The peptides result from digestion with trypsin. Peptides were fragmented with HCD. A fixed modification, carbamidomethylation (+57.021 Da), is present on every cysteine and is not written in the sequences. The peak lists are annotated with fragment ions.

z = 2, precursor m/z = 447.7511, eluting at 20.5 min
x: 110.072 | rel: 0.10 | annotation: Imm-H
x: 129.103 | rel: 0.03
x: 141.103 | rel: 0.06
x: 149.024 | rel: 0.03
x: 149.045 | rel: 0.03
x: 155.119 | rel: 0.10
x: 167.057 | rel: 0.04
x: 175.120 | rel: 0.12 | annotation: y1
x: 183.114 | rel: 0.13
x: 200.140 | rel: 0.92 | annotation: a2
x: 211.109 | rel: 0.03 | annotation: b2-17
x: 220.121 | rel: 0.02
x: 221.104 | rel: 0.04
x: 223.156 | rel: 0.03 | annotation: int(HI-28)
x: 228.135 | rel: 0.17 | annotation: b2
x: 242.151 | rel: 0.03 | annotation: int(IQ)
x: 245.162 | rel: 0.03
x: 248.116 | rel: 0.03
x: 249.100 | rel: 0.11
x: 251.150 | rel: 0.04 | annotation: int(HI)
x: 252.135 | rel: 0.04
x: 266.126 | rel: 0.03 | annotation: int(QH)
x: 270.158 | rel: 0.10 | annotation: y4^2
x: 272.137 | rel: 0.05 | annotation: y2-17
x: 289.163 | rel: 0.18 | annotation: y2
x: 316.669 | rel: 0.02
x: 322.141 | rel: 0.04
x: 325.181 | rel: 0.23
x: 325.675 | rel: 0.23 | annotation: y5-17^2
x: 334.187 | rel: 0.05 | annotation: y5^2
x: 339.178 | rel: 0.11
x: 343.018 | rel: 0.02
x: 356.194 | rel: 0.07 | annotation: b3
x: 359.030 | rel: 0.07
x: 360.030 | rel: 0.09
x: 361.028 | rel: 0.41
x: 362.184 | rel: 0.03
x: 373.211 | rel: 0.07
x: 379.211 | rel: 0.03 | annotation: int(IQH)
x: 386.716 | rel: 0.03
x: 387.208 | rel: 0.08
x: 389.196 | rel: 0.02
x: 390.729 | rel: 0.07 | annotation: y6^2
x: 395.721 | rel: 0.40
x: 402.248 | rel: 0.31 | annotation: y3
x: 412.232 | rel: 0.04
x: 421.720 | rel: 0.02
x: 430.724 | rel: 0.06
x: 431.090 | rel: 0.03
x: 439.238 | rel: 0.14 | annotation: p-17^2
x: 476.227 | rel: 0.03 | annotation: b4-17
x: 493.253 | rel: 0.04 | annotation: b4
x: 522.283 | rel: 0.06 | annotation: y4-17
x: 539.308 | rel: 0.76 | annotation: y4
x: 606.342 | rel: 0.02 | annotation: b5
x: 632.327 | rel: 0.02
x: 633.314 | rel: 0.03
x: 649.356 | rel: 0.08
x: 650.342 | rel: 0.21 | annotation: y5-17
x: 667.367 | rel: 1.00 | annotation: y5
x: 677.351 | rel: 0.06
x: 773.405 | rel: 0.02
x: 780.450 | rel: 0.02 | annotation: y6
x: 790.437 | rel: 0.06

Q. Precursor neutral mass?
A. 893.488 Da, where the mass equals 2 times (m/z − 1.00728).

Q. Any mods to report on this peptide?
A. The answer is no.

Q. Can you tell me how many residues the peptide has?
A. Peptide length = 7 residues.

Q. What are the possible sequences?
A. NIQHINR, secure, 99%

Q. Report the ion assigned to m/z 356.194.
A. m/z 356.194 is due to b3, that is, the first 3 residues (NIQ), charge 1+.